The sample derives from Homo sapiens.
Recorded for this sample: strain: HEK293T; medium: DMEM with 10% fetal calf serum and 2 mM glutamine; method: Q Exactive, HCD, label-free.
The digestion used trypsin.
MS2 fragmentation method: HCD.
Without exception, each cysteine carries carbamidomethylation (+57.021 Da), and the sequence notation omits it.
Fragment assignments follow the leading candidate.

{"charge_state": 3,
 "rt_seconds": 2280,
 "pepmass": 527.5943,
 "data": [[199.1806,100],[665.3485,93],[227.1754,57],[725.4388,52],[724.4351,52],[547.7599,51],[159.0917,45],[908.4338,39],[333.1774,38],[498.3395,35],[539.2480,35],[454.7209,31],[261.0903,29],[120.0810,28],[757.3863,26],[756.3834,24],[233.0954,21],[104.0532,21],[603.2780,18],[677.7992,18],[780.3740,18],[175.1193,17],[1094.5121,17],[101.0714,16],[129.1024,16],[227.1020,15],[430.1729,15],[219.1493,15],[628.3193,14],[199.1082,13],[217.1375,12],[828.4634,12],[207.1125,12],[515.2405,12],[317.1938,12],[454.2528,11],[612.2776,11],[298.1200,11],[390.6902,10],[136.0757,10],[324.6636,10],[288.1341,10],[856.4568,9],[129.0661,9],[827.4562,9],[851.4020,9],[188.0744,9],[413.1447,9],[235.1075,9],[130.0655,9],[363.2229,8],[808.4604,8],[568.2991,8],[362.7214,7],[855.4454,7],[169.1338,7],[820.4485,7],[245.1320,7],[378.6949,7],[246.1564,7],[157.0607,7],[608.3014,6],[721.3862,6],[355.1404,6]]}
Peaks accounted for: {"175.1193": "y1 +R", "246.1564": "y2 +A", "317.1938": "y3 +A", "454.2528": "y4 +H", "568.2991": "y5 +N", "665.3485": "y6 +P", "333.1774": "y6(2+)", "780.3740": "y7 +D", "390.6902": "y7(2+)", "908.4338": "y9 +GA", "454.7209": "y9(2+)", "1094.5121": "y10 +W", "547.7599": "y10(2+)", "612.2776": "y11(2+) +E", "677.7992": "y12(2+) +M", "227.1754": "b2 +LL", "324.6636": "y6-NH3(2+)", "539.2480": "y10-NH3(2+)", "603.2780": "y11-H2O(2+)", "199.1806": "a2", "101.0714": "internal GA-CO", "129.0661": "internal GA", "217.1375": "internal LM-CO", "233.0954": "internal ME-CO", "245.1320": "internal LM", "261.0903": "internal ME", "430.1729": "internal WGAD", "104.0532": "imm(M)", "159.0917": "imm(W)"}
ID: LLMEWGADPNHAAR (prob. 0.99)
PTMs: none
Elemental formula: C69H105N21O20S
Calculated mass: 1579.7565 Da
Mass error: +2.9 ppm
Matched intensity: 61%
From protein: Ankyrin repeat and SAM domain-containing protein 6 (ANKS6, Q68DC2)
Protein positions: 209-222
Species: Homo sapiens
Order not shown by the fragments: G6-A7
Probably mixed in: RPCTIQVPEPILR, 3+, precursor 526.97. Ions: y4 498.3395, b4 515.2405, b5 628.3193, y6 724.4351, b6 756.3834, b7 855.4454